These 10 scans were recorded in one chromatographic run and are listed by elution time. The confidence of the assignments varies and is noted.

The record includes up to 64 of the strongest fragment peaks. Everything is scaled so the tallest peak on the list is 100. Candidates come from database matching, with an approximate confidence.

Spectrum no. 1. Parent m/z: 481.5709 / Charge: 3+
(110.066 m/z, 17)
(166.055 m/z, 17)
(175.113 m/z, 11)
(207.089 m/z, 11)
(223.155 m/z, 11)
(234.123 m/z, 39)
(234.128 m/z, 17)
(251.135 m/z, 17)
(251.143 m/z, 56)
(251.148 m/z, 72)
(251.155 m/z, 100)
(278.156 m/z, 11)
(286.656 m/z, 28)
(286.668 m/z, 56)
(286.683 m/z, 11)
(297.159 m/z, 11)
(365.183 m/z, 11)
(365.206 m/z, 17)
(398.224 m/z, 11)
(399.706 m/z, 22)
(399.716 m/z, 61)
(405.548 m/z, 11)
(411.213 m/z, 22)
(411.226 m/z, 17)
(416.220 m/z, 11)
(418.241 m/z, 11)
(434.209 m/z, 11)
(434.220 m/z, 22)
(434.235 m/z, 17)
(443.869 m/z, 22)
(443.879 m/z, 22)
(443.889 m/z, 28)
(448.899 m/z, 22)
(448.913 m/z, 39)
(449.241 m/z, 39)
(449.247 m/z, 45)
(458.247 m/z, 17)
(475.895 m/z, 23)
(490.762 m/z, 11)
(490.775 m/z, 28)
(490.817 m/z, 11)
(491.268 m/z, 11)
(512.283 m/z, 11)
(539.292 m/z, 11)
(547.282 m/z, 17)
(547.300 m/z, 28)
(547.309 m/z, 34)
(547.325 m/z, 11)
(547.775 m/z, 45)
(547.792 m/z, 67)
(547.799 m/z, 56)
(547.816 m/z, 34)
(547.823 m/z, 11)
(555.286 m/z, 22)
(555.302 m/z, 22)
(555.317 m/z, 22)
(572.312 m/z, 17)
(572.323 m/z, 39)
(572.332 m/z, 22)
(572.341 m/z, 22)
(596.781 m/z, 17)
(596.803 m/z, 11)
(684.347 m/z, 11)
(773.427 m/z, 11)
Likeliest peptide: LHNLS(+79.97)PEPGSRR - good
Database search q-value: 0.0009 | Neutral mass: 1441.691 Da
Identified fragments:
ion	m/z
a2	223.155
b2	251.148
y5-NH3(2+)	278.156
y5(2+)	286.668
y7(2+)	399.716
y11(3+)	443.879
precursor-H3PO4(3+)	448.913
precursor-H3PO4(3+) iso1	449.247
y4-NH3	458.247
precursor-NH3(3+)	475.895
b5-H3PO4	547.300
y10-H3PO4(2+)	547.792
y5-NH3	555.302
y5	572.323
y10(2+)	596.781
y6-NH3	684.347

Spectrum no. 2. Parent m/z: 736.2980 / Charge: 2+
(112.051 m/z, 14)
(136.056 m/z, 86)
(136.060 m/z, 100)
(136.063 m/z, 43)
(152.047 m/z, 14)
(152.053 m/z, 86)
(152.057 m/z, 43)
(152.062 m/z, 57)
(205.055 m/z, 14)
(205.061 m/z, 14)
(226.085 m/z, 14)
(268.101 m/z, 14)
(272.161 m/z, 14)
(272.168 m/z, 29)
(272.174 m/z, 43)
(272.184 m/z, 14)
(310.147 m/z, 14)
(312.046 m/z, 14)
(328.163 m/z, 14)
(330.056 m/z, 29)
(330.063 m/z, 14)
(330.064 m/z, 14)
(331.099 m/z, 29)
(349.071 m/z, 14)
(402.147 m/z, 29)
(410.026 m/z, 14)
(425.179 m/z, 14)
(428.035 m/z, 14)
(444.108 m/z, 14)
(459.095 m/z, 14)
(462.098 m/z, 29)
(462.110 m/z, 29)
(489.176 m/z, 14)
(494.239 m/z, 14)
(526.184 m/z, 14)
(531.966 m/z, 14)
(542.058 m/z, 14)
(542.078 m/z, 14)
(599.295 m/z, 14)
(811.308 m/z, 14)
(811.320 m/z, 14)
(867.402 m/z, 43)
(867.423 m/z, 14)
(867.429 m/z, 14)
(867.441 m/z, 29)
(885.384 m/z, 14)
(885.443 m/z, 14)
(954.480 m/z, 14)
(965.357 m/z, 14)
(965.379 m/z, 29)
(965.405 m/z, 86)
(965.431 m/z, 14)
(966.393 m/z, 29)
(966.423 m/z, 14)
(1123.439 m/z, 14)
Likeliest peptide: M(+15.99)GGSASPGGPMSS(+79.97)PR - fair or M(+15.99)GGSASPGGPMS(+79.97)SPR - speculative
Neutral mass: 1470.581 Da
Identified fragments (top candidate):
ion	m/z
b2	205.061
y2	272.174
b4-H2O	331.099
b5-H2O	402.147
b6-H2O	489.176
y7	811.320
y9-H3PO4	867.423
y9	965.379
y11	1123.439

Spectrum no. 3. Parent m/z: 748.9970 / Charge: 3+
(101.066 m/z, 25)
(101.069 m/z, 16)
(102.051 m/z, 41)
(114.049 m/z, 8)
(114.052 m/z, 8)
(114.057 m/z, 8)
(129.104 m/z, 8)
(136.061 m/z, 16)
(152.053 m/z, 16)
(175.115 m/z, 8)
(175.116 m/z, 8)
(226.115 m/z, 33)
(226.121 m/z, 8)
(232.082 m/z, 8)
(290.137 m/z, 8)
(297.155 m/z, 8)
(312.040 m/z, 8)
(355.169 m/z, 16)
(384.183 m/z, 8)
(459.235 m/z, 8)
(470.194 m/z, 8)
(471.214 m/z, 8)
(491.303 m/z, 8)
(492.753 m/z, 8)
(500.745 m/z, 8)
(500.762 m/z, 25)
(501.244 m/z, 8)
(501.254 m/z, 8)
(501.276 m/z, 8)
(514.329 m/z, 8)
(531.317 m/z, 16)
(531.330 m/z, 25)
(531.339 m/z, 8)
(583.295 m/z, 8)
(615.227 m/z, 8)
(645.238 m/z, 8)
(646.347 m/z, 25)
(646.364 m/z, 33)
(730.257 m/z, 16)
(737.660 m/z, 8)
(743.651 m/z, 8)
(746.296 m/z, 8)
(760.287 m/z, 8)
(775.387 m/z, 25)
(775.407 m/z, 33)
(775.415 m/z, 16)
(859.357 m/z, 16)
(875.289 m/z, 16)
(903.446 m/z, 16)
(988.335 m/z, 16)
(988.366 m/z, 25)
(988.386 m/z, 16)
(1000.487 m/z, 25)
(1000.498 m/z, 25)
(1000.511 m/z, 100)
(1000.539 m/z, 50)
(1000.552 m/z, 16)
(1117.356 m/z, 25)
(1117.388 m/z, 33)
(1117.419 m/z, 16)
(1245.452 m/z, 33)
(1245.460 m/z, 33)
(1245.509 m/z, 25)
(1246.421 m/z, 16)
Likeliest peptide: (+42.01)-ADDDRDEEEQPQEDLKDR - firm
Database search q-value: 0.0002 | Neutral mass: 2243.969 Da
Identified fragments:
ion	m/z
imm Q	101.069
b1	114.057
y1	175.116
y8(2+)	500.762
y4	531.330
b5	615.227
y5	646.347
b6	730.257
y6	775.387
y7	903.446
b8	988.335
y8	1000.511
b9	1117.388
b10	1245.452

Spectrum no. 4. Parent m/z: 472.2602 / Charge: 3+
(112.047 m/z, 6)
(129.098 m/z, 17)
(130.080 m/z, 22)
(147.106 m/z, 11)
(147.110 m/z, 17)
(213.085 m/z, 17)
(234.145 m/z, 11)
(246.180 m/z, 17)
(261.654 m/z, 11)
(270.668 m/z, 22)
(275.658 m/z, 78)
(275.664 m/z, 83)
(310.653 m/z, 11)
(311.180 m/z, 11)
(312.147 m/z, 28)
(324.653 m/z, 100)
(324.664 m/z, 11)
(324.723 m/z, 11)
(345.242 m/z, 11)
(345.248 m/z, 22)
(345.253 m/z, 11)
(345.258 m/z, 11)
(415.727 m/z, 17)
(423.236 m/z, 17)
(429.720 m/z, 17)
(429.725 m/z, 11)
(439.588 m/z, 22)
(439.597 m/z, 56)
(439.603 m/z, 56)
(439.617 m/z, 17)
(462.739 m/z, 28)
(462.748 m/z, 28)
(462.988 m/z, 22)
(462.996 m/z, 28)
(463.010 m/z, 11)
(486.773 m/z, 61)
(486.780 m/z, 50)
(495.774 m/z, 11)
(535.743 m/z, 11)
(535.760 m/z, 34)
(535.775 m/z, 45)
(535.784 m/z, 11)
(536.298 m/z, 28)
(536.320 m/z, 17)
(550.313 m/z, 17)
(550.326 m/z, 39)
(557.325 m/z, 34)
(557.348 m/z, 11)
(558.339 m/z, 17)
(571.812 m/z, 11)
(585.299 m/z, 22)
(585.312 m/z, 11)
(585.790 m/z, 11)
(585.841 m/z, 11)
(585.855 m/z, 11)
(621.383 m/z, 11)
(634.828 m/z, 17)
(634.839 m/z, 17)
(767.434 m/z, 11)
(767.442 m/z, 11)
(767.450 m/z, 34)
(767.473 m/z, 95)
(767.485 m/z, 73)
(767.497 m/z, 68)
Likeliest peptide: RGPRT(+79.97)PLPDVVK - firm
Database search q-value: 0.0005 | Neutral mass: 1413.759 Da
Identified fragments:
ion	m/z
b4(2+)	234.145
y2	246.180
b5-H3PO4(2+)	275.664
b3	311.180
b5(2+)	324.653
y3	345.248
b7(2+)	429.720
precursor-H3PO4(3+)	439.597
b9-H3PO4(2+)	486.773
b9(2+)	535.760
b10-H3PO4(2+)	536.298
b5-H3PO4	550.326
y5	557.325
b10(2+)	585.299
b11-H3PO4(2+)	585.841
b11(2+)	634.828
y7	767.473

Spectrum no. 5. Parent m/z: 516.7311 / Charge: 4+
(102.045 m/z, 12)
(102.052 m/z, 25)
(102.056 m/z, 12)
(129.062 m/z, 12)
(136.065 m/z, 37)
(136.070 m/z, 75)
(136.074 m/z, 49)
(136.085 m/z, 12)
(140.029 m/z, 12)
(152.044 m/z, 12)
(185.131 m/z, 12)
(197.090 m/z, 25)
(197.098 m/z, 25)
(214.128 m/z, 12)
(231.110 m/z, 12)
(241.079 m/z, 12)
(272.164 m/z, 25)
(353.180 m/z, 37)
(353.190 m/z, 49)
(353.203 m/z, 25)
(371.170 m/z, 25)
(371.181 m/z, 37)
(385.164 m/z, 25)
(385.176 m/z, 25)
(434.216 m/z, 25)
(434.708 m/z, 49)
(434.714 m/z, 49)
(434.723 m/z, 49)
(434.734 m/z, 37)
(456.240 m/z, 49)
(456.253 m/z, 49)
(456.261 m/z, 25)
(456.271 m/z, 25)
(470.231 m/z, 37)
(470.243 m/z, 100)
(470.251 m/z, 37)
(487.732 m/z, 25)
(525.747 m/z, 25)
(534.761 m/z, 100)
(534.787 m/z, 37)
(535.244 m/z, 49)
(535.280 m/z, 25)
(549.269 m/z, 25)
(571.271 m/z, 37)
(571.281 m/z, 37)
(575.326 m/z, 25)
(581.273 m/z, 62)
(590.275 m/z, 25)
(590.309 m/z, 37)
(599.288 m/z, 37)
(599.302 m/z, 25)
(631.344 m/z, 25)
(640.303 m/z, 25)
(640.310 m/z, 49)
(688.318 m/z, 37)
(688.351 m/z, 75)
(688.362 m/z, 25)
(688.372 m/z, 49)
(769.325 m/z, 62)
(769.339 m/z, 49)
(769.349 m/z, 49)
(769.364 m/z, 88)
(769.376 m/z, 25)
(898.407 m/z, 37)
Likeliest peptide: GRLEDS(+79.97)EEEAYGGYRPR - firm
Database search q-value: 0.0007 | Neutral mass: 2062.895 Da
Identified fragments:
ion	m/z
imm Y	136.074
b2-NH3	197.098
b2	214.128
y6(2+)	353.190
b7-H3PO4(2+)	385.176
internal GGYR	434.216
y7(2+)	434.723
b4	456.253
y8(2+)	470.243
y9(2+)	534.761
b5	571.281
y10-H2O(2+)	590.275
y10(2+)	599.288
b6-H3PO4	640.303
y6-NH3	688.351
b7-H3PO4	769.349

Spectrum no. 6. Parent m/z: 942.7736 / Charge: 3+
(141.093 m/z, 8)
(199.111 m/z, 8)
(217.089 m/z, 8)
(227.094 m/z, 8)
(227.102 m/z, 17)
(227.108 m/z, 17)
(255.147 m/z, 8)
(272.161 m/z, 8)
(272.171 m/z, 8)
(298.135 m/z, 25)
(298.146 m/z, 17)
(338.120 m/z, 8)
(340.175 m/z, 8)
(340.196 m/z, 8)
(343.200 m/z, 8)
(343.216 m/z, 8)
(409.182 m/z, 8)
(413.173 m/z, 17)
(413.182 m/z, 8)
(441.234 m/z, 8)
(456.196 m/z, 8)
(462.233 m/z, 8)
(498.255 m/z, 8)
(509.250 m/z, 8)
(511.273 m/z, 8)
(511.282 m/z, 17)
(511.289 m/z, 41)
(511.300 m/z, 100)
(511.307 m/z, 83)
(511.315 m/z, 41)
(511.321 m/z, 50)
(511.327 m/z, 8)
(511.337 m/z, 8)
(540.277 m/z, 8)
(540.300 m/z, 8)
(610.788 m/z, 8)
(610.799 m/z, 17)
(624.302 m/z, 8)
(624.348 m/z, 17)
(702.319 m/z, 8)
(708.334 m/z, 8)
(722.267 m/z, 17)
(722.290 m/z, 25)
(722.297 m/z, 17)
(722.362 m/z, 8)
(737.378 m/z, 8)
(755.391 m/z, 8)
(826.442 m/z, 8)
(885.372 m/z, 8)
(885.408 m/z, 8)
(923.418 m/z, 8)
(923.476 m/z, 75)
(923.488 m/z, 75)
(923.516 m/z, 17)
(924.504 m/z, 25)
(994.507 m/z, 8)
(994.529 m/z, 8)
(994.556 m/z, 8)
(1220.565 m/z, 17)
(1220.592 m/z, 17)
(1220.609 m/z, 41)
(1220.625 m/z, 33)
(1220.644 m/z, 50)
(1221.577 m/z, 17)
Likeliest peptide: KT(+79.97)DEPAPEIAESEEPEAPAEDPAAPR - tentative
Neutral mass: 2825.299 Da
Identified fragments:
ion	m/z
y4-NH3(2+)	199.111
y2-NH3	255.147
y2	272.171
y9(2+)	462.233
y5	511.300
y12(2+)	610.799
b6-H3PO4	624.302
b6	722.267
y10	994.507
y12	1220.592

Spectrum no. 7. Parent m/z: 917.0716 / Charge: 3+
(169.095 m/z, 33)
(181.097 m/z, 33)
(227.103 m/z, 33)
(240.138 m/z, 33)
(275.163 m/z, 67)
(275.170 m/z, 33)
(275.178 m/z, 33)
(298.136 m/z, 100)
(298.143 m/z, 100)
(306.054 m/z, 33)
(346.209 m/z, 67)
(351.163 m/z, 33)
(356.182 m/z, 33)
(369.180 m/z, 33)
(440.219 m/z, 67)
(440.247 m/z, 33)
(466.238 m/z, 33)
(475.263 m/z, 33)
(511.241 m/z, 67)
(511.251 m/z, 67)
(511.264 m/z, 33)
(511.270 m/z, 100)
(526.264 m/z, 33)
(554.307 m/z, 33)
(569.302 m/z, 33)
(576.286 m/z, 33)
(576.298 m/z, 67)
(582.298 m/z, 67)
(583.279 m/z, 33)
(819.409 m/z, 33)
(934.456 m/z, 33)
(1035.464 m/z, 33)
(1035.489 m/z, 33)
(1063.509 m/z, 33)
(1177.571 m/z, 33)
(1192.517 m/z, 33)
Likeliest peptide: APEAAAAPTAGGAAS(+79.97)PGEEEDGWTEAAGK - fair or APEAAAAPT(+79.97)AGGAASPGEEEDGWTEAAGK - speculative
Neutral mass: 2748.193 Da
Identified fragments (top candidate):
ion	m/z
b2	169.095
internal PE	227.103
y3	275.170
b3	298.143
y4	346.209
b4-H2O	351.163
b4	369.180
b5	440.219
b6	511.251
y6	576.298
b7	582.298
y8	819.409
y22-H3PO4(2+)	1035.464
y11	1192.517

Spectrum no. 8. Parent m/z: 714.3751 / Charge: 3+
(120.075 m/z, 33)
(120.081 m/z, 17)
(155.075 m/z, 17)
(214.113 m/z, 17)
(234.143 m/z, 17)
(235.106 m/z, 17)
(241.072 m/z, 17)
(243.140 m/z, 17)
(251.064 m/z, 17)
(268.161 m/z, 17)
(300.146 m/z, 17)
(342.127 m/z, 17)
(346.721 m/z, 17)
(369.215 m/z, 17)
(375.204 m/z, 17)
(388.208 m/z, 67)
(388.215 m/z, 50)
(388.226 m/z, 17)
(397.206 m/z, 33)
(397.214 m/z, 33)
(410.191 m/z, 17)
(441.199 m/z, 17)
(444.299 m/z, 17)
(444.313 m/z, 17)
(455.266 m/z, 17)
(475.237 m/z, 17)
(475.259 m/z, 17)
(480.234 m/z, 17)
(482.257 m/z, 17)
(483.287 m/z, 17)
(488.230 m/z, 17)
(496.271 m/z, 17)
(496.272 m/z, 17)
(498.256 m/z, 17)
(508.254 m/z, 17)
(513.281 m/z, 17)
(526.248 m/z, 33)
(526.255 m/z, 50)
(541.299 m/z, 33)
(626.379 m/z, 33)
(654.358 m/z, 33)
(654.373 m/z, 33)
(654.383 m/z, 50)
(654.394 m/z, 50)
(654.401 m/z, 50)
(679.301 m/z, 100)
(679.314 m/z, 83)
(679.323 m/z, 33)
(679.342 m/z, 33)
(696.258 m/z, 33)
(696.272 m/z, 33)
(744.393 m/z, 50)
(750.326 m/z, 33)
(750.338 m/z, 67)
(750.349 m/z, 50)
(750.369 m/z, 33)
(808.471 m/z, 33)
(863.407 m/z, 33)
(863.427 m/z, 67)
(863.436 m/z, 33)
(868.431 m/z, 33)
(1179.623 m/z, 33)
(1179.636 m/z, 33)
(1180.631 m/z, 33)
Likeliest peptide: LGAGELIPGLEEVLAGM(+15.99)SPGSK - good
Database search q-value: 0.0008 | Neutral mass: 2140.103 Da
Identified fragments:
ion	m/z
y2	234.143
y4	388.215
internal PGLE	397.206
y5	475.259
internal PGLEE	526.248
b6	541.299
b7	654.383
y7	679.314
y8	750.349
b9	808.471
y9	863.427
b12	1179.623
b12 iso1	1180.631

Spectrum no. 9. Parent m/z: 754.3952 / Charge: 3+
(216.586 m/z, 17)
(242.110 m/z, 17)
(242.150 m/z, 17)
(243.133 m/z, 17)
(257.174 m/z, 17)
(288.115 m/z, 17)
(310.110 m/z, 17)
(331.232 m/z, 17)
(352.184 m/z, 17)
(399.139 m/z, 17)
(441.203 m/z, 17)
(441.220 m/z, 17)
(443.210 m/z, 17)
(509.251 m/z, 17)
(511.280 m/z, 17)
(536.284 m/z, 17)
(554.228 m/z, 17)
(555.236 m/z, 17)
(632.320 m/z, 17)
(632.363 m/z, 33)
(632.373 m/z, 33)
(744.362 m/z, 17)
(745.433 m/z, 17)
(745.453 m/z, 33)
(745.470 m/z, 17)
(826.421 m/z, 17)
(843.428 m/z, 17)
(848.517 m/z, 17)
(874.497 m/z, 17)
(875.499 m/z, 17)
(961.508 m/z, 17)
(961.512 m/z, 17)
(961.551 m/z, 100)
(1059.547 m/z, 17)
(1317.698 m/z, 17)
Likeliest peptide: GTELSQQVTDLQSELEATLAK - good
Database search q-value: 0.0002 | Neutral mass: 2260.164 Da
Identified fragments:
ion	m/z
b3	288.115
y3	331.232
y10-H2O(2+)	536.284
y6	632.363
b7	744.362
y7	745.453
b8	843.428
y8	874.497
y8 iso1	875.499
y9	961.512
y12	1317.698

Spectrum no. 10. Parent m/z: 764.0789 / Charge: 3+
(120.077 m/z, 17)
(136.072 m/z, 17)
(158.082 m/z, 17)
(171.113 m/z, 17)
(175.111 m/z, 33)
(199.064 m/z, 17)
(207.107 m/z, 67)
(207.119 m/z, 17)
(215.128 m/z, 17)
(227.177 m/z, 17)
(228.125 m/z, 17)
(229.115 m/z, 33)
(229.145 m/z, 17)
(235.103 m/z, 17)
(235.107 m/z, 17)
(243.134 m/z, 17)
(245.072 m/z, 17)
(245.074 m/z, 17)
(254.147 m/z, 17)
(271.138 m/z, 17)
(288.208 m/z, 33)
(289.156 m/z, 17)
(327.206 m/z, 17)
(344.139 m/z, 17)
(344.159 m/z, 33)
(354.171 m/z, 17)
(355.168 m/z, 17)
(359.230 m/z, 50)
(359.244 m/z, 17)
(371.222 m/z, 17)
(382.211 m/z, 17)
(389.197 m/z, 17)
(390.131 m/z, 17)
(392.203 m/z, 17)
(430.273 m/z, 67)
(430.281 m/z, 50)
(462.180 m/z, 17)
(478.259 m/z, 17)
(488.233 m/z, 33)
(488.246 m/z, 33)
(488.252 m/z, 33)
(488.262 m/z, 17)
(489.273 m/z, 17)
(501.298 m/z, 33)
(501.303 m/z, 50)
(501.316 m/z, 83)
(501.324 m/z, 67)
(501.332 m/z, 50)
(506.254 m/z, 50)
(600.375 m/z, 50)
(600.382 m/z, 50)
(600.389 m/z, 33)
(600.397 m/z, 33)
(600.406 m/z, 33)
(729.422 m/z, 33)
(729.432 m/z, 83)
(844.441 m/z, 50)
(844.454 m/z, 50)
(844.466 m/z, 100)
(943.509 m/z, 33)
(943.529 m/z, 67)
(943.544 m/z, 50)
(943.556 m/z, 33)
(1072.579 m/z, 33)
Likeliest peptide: AYATVVQAATELEVDEVAAALR - firm
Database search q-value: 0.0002 | Neutral mass: 2289.215 Da
Identified fragments:
ion	m/z
b2	235.107
y2	288.208
internal VVQ	327.206
y3	359.244
y4	430.281
b5-H2O	488.252
y5	501.316
b5	506.254
y6	600.382
y7	729.422
y8	844.454
y9	943.529
y10	1072.579

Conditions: The biological material was derived from Chlamydomonas reinhardtii. Proteins were proteolysed with trypsin. Analysis was carried out on TripleTOF 5600.